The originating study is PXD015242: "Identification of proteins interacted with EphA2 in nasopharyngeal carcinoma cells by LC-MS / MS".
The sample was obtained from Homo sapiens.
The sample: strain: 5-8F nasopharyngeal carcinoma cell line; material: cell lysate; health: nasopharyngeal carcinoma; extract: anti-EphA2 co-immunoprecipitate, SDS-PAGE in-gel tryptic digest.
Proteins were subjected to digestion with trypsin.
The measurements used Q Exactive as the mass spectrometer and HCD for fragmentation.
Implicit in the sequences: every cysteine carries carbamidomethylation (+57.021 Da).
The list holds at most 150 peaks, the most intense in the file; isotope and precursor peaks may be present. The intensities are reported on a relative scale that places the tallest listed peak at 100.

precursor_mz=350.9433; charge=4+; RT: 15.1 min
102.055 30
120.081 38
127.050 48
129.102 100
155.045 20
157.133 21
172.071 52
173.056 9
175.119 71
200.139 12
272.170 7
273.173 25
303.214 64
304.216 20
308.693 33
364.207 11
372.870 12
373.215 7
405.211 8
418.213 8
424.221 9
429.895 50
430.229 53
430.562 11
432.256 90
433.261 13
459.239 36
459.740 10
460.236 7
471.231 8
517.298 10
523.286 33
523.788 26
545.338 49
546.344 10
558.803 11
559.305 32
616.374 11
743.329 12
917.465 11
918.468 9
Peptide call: not identified